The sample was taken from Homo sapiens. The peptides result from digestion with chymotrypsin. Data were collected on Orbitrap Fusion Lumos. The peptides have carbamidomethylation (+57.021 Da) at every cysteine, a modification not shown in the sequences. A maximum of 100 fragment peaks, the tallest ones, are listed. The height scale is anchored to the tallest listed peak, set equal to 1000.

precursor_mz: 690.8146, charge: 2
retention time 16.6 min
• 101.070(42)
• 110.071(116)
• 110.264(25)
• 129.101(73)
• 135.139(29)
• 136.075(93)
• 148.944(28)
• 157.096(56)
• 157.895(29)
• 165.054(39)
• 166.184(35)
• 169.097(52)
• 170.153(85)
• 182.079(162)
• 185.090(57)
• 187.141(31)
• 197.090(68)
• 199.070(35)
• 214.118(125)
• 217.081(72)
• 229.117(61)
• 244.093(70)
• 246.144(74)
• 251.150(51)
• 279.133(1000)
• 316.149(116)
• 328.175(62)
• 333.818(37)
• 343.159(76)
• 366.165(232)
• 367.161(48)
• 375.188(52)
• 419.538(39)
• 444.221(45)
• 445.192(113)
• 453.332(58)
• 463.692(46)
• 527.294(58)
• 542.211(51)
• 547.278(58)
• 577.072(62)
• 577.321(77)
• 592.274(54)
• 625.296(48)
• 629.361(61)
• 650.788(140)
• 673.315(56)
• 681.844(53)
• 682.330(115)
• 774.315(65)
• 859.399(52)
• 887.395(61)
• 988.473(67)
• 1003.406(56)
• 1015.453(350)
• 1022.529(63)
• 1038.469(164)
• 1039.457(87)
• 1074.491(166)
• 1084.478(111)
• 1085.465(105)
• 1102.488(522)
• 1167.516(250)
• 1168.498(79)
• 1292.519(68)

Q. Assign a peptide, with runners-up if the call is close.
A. VNEN(+0.98)CRLQSPY
Confidence: firm, 98%

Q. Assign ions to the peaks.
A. y2 = 279.133; b9 = 1102.488; b8 = 1015.453; y9 = 1167.516; y3 = 366.165; a9 = 1074.491; y8 = 1038.469; y1 = 182.079; b2 = 214.118; b9-H2O = 1084.478; b9-NH3 = 1085.465; imm. Y = 136.075; b3 = 343.159; int. NE = 244.093; b2-NH3 = 197.090; b6 = 774.315; b7 = 887.395; int. SP = 185.090; int. SP-CO = 157.096; a7 = 859.399; imm. Q = 101.070

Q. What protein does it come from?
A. Protein chibby homolog 2 (CBY2, Q8NA61), residues 136 to 146.

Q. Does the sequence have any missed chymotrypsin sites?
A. The number of missed sites is 1: after L7.

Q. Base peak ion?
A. m/z 279.133 = y2; the last 2 residues (PY), charge 1+.

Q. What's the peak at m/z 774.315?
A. Ion b6 is the peak at m/z 774.315: the first 6 residues (VNENCR), charge 1+.